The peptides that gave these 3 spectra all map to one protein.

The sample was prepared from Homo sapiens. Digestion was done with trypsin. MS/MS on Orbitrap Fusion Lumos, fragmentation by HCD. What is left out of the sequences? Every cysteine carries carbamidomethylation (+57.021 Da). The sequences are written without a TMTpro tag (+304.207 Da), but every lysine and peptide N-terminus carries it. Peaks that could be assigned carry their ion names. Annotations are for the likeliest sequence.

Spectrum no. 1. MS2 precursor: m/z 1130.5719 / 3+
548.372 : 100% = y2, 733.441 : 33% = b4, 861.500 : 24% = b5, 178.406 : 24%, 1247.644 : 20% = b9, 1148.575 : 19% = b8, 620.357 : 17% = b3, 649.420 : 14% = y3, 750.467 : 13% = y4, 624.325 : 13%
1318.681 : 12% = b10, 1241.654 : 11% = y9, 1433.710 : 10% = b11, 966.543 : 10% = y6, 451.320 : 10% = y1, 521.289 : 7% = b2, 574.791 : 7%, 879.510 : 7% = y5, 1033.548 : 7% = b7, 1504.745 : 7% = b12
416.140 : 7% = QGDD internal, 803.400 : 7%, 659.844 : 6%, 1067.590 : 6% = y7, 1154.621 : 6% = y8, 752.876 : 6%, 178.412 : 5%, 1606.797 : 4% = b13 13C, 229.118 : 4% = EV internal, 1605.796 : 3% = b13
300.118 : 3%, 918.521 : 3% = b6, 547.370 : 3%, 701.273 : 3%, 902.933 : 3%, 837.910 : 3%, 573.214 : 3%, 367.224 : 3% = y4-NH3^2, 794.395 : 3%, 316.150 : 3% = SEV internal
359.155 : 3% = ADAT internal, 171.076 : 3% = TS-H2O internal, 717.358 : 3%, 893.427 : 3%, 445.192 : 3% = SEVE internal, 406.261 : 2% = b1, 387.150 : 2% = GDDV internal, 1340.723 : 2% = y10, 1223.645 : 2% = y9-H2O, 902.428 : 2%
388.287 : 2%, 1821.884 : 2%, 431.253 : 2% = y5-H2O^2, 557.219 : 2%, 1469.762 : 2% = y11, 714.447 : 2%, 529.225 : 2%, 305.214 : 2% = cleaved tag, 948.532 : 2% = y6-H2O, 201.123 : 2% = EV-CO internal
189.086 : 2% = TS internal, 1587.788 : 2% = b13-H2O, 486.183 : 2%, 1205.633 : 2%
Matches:
  TDVIQGDDVADATSEVEVSSTSETTPK (almost certain)

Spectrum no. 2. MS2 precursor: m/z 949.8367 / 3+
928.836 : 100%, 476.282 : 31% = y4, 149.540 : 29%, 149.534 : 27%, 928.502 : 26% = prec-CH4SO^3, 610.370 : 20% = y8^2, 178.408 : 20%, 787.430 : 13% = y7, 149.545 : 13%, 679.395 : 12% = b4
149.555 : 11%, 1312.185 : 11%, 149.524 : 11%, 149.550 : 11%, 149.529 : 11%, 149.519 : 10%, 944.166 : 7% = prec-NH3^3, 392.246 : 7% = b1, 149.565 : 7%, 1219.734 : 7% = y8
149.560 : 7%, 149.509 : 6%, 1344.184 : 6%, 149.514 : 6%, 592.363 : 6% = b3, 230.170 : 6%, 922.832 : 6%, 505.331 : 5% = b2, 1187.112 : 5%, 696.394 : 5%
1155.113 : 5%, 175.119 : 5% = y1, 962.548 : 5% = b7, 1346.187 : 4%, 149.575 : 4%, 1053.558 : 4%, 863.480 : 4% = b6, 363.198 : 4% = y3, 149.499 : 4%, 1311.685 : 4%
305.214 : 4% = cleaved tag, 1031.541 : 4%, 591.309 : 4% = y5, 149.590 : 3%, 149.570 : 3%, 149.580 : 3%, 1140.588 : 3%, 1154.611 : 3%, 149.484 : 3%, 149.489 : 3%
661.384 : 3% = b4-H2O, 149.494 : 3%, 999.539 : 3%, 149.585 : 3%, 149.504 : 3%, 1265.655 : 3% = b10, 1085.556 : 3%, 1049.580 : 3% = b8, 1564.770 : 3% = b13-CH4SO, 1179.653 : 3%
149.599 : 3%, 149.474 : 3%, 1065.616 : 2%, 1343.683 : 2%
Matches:
  SISSPSVSSETM[Oxidation]DKPVDLSTR (almost certain)

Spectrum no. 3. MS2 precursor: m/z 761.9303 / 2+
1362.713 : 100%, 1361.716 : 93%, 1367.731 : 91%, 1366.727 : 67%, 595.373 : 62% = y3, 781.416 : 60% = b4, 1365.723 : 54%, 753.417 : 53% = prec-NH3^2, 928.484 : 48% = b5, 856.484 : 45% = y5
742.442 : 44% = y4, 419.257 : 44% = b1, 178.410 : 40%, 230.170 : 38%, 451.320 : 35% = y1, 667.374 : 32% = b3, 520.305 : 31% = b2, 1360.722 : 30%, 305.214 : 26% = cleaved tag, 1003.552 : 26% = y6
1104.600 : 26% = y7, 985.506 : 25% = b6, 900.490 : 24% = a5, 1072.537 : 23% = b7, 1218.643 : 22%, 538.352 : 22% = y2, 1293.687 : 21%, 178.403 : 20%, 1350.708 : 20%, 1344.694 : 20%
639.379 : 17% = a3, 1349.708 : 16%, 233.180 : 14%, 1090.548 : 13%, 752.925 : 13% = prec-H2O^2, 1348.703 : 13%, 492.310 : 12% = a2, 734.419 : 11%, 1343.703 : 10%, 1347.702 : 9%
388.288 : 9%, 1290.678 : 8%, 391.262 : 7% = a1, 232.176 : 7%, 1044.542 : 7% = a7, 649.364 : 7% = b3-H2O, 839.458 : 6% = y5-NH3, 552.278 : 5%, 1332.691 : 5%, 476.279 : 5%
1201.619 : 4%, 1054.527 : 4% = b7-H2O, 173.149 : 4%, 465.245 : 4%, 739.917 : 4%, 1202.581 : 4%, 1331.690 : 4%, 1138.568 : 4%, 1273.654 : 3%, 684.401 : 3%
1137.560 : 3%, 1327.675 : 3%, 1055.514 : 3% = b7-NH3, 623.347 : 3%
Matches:
  NTFNFGSK (almost certain)

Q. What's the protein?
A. E3 SUMO-protein ligase RanBP2 (RANBP2, P49792).